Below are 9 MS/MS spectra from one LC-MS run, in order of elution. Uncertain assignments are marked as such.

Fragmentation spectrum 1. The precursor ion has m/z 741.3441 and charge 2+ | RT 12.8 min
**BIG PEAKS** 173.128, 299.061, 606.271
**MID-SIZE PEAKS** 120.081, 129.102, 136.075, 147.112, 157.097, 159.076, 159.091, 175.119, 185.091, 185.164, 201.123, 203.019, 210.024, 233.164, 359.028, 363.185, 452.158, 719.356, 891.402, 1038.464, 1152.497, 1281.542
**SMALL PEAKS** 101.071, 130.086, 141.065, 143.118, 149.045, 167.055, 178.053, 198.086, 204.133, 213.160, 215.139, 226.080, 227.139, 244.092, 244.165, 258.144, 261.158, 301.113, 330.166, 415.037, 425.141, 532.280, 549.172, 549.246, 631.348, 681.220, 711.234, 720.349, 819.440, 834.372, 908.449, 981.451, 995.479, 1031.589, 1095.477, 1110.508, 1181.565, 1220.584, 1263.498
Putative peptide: SLENFD[+57.0215]IGGESEK (medium, 75%) / something unlisted (very low, 25%)
Assigned peaks: 120.081: immonium F; 129.102: y1-H2O; 130.086: y1-NH3; 147.112: y1; 173.128: a2; 201.123: b2; 226.080: internal EN-H2O; 244.092: internal EN; 258.144: y2-H2O; 330.166: b3; 363.185: y3; 549.246: y5; 606.271: y6; 719.356: y7; 891.402: y8; 1038.464: y9; 1152.497: y10; 1281.542: y11

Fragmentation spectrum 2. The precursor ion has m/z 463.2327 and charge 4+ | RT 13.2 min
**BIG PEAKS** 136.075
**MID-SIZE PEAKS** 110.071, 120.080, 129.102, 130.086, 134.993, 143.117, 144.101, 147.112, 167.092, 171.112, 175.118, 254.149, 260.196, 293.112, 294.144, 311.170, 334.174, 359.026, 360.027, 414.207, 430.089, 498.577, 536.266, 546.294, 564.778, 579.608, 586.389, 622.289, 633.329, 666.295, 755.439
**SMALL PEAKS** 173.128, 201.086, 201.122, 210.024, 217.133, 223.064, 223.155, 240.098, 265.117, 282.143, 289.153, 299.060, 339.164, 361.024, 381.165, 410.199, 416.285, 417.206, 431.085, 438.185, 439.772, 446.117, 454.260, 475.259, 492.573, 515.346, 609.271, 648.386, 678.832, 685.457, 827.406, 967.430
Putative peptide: IGWHIDPFGH[+57.0215]SATQAR (very low, 35%) / IGWHID[+57.0215]PFGHSATQAR (very low, 35%) / something unlisted (very low, 30%)
Same sequence; the site is what is uncertain.
Assigned peaks (first sequence): 110.071: immonium H; 120.080: immonium F; 143.117: a2; 171.112: b2; 175.118: y1; 381.165: internal GWH; 414.207: y7²⁺; 475.259: y4; 498.577: y13³⁺; 546.294: y5; 564.778: y10²⁺; 579.608: y15³⁺; 622.289: y11²⁺; 633.329: y6; 678.832: y12²⁺; 827.406: y7

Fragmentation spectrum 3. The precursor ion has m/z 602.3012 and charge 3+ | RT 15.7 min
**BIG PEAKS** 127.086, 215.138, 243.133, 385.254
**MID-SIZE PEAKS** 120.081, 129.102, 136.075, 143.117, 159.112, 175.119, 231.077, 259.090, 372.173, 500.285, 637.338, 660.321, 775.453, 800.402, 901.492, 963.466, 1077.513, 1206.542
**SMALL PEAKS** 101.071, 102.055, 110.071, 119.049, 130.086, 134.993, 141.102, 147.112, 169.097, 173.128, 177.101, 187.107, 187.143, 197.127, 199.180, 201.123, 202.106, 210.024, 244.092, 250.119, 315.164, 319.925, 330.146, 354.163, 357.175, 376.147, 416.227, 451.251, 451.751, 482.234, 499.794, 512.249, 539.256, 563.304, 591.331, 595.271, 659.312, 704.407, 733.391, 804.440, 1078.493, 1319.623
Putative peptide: IEEILENYYHDPLR picked at isotope +1 (high, 99%)
Intensity explained: 50% | Bonds covered: 11 of 13 | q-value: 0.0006 | Stretches of unproven order: I1-E2, P12-L13
Assigned peaks: 102.055: immonium E; 110.071: immonium H; 136.075: immonium Y; 175.119: y1; 215.138: a2; 243.133: b2; 244.092: internal EN; 259.090: internal EE; 354.163: b3-H2O; 357.175: internal LEN; 372.173: b3; 385.254: y3; 482.234: y7²⁺; 500.285: y4; 539.256: y8²⁺; 595.271: y9-NH3²⁺; 637.338: y5; 660.321: y10²⁺; 800.402: y6; 963.466: y7; 1077.513: y8; 1206.542: y9; 1319.623: y10

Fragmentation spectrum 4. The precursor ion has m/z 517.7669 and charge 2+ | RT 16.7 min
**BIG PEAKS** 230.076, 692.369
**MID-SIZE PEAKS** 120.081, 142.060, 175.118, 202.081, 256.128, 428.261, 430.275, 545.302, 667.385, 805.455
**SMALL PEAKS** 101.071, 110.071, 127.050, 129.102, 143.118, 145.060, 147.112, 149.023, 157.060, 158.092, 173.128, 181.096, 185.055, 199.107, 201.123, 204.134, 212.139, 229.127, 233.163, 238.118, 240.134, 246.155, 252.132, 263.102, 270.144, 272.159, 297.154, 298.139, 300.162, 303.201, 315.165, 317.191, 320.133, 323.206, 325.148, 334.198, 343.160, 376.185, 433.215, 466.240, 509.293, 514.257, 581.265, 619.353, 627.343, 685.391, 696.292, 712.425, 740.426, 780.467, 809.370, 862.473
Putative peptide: [+57.0215]-DGLFDIAAR (low, 50%) / D[+57.0215]GLFDIAAR (low, 40%)
Same sequence; the site is what is uncertain.
Assigned peaks (first sequence): 120.081: immonium F; 145.060: a1; 158.092: y1-NH3; 175.118: y1; 202.081: a2; 229.127: y2-NH3; 230.076: b2; 246.155: y2; 263.102: internal FD; 300.162: y3-NH3; 315.165: a3; 317.191: y3; 325.148: b3-H2O; 343.160: b3; 376.185: internal LFD; 430.275: y4; 545.302: y5; 692.369: y6; 805.455: y7; 862.473: y8

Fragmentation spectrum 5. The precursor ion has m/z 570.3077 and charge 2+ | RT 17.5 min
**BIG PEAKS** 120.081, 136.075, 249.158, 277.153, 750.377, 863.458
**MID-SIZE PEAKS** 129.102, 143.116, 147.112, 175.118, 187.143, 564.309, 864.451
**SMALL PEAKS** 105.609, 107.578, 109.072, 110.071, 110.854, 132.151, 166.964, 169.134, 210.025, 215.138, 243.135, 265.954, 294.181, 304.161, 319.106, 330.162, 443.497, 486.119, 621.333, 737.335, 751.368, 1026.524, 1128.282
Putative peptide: LYLE[+57.0215]FLER (low, 60%) / LYLEFLE[+57.0215]R (very low, 10%) / something unlisted (very low, 30%)
Same sequence; the site is what is uncertain.
Assigned peaks (first sequence): 120.081: immonium F; 136.075: immonium Y; 175.118: y1; 215.138: internal LE-CO; 243.135: internal LE; 249.158: a2; 277.153: b2; 304.161: y2; 564.309: y4; 750.377: y5; 863.458: y6; 1026.524: y7

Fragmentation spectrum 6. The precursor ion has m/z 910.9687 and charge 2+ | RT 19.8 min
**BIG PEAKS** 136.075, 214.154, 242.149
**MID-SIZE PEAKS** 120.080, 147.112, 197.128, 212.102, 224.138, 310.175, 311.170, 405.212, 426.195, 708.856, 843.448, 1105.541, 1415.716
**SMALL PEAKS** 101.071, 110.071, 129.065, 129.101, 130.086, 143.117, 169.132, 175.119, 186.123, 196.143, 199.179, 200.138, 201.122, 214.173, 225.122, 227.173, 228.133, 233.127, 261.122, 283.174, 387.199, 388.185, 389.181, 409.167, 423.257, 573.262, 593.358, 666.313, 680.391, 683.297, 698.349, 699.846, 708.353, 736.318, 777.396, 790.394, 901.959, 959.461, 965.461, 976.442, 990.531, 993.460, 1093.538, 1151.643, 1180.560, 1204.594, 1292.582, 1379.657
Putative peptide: QLYPNVDFYSGIIYK picked at isotope +1 (high, 99%)
Intensity explained: 81% | Bonds covered: 11 of 14 | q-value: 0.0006 | Stretches of unproven order: Q1-L2, P4-N5, G11-I12
Assigned peaks: 101.071: a1; 120.080: immonium F; 129.101: y1-H2O; 130.086: y1-NH3; 136.075: immonium Y; 147.112: y1; 199.179: internal II-CO; 212.102: internal PN; 214.154: a2; 224.138: b2-H2O; 225.122: b2-NH3; 227.173: internal II; 233.127: internal YP-CO; 242.149: b2; 261.122: internal YP; 310.175: y2; 311.170: internal PNV; 387.199: b3-H2O; 388.185: b3-NH3; 405.212: b3; 423.257: y3; 426.195: internal PNVD; 573.262: internal PNVDF; 593.358: y5; 680.391: y6; 698.349: b6-NH3; 699.846: y12-NH3²⁺; 708.353: y12²⁺; 708.856: y12²⁺ M+1; 843.448: y7; 901.959: precursor-NH3²⁺; 959.461: b8-H2O; 990.531: y8; 1105.541: y9; 1204.594: y10; 1379.657: b12-H2O; 1415.716: y12

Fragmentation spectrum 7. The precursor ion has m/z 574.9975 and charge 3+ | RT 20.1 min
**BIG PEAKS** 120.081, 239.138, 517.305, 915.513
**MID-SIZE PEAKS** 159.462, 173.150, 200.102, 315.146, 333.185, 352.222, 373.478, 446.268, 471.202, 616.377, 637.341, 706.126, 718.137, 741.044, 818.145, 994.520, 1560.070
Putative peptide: [+27.9949]-LPIVNDKGELVALASR (medium, 80%) / something unlisted (very low, 20%)
Assigned peaks: 239.138: b2; 333.185: y3; 352.222: b3; 446.268: y4; 517.305: y5; 616.377: y6; 915.513: y9; 994.520: b9

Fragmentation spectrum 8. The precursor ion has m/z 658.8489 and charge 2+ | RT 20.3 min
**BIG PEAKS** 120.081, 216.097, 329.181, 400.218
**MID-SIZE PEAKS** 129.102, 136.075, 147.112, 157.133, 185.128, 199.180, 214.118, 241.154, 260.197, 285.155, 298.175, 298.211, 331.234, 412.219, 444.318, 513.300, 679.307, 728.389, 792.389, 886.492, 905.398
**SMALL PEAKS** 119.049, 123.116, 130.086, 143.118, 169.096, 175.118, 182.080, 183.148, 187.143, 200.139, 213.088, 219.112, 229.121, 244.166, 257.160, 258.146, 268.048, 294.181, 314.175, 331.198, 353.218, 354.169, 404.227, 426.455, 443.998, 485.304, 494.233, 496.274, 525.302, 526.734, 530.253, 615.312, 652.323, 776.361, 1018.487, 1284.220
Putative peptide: [+27.9949]-VIGNLIANAM[+15.9949]EK (fairly high, 90%)
Intensity explained: 22% | Bonds covered: 6 of 11 | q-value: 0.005 | Stretches of unproven order: V1-I2, A7-E11
Assigned peaks: 129.102: y1-H2O; 130.086: y1-NH3; 147.112: y1; 241.154: b2; 258.146: y2-H2O; 298.175: b3; 412.219: b4; 525.302: b5; 615.312: y6-CH4SO; 679.307: y6; 728.389: y7-CH4SO; 792.389: y7

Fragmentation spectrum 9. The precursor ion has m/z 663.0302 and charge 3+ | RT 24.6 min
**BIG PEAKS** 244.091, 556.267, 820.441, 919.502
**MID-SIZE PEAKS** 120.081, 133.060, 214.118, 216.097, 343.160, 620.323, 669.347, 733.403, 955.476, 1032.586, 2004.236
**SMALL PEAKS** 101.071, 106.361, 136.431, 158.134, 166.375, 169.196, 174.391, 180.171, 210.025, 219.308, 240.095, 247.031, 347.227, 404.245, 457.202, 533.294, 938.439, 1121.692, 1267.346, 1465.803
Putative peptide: DQVNVISQALVSLSQ[+0.9840]GSLK (high, 99%)
Intensity explained: 74% | Bonds covered: 13 of 18 | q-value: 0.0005 | Stretches of unproven order: D1-Q2, S7-A9, S17-K19
Assigned peaks: 101.071: immonium Q; 214.118: internal VN; 216.097: a2; 244.091: b2; 343.160: b3; 347.227: y3; 404.245: y4; 457.202: b4; 533.294: y5; 556.267: b5; 620.323: y6; 669.347: b6; 733.403: y7; 820.441: y8; 919.502: y9; 938.439: b9-NH3; 955.476: b9; 1032.586: y10

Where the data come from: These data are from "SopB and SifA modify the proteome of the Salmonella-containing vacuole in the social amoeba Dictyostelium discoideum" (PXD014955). Species listed for the study: Dictyostelium discoideum and Salmonella enterica subsp. enterica serovar Typhimurium str. 14028S. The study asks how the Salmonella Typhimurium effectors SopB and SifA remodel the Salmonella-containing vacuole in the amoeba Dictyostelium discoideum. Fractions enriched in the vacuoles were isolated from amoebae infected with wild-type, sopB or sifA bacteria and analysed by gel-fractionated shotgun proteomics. Sample conditions: fraction: gel slice 5. Proteolytic enzyme: trypsin. Fragmentation: HCD; instrument: Q Exactive.